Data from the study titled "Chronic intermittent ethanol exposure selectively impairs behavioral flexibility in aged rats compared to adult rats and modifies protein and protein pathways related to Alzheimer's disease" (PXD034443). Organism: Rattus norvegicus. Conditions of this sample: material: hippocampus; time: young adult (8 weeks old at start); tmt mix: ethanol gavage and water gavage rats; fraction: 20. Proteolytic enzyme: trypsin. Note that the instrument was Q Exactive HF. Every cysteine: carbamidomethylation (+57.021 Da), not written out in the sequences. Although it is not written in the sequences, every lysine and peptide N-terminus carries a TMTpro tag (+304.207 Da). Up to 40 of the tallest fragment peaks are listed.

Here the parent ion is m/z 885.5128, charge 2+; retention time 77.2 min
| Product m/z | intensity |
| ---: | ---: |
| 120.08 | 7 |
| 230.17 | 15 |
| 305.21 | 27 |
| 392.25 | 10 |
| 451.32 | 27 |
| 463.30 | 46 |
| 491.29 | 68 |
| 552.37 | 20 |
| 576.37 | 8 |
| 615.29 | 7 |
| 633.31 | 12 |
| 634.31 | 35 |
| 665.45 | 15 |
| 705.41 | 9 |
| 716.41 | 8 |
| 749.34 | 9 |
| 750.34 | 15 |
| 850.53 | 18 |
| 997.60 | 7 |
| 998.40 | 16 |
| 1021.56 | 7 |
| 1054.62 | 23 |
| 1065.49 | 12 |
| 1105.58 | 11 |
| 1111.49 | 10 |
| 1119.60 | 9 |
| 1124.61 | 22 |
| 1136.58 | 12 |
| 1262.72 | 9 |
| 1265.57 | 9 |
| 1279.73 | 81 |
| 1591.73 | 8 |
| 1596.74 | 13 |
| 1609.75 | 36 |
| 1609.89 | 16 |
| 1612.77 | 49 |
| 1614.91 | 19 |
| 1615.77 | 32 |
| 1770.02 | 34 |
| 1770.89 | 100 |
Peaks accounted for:
451.32: y1 +K
552.37: y2 +T
665.45: y3 +L
850.53: y5 +GQ
997.60: y6 +F
1054.62: y7 +G
1279.73: y9 +PQ
491.29: b1 +W
716.41: b3 +PQ
1105.58: b7
1262.72: y9-NH3
463.30: a1
1770.02: precursor
615.29: internal PQGFGQ
120.08: immonium F
305.21: intact tag
Best match: WPQGFGQLTK, probability 99%
Theoretical neutral mass: 1769.0121 Da
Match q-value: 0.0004
Residues whose order the peaks leave open: P2-Q3, G6-Q7